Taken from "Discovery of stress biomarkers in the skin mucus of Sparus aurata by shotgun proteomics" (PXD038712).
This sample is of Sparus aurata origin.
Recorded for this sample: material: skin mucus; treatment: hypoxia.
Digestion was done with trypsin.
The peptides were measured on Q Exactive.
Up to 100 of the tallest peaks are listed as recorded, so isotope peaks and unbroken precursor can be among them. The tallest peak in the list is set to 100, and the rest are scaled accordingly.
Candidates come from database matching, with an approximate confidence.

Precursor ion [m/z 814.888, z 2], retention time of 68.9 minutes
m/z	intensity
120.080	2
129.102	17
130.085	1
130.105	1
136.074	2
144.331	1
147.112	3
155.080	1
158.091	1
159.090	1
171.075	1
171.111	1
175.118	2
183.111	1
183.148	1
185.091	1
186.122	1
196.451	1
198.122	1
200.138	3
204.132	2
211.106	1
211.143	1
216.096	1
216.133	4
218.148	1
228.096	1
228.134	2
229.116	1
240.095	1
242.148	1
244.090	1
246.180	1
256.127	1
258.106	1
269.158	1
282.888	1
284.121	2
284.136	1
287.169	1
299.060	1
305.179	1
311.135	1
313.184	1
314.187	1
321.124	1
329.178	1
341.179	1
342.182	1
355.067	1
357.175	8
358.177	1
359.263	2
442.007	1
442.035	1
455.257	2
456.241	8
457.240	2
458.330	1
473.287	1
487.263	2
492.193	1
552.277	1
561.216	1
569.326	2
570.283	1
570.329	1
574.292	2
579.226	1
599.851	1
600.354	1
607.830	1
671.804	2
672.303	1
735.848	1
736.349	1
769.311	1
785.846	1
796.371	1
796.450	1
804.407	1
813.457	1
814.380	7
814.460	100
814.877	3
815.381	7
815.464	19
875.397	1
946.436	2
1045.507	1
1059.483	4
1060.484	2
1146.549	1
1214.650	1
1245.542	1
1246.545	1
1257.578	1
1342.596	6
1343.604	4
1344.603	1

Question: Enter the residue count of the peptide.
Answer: The peptide has 15 residues.

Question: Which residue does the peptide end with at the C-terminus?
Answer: It is lysine (K).

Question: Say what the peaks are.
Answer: 147.112: y1 +K, 204.132: y2 +G, 487.263: y4 +PW, 574.292: y5 +S, 875.397: y7 +WD, 1059.483: y9 +PS, 1245.542: y11 +GE, 1342.596: y12 +P, 671.804: y12²⁺, 735.848: y13²⁺ +K, 287.169: b3 +ASK, 570.283: b6 +PGE, 129.102: y1-H2O, 130.085: y1-NH3, 186.122: y2-H2O, 269.158: b3-H2O, 552.277: b6-H2O, 736.349: b8-H2O, 814.877: p²⁺, 284.121: internal PGE, 313.184: internal SKP, 159.090: imm. W, 130.105: y1-H2O iso1, 672.303: y12²⁺ iso1, 1060.484: y9 iso1, 1246.545: y11 iso1, 1343.604: y12 iso1, 1344.603: y12 iso2

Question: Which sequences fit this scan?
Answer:
1) ASKPGEPSWDSPWGK (prob. 0.99)

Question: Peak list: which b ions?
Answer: b3 and b6.

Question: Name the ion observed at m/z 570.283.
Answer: That's b6 at m/z 570.283, in other words the first 6 residues (ASKPGE), charge 1+.

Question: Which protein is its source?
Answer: Cysteine--tRNA ligase, cytoplasmic (CARS1, A0A671X7Q2), residues 412 to 426.

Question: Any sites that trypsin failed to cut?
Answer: Missed sites: 0.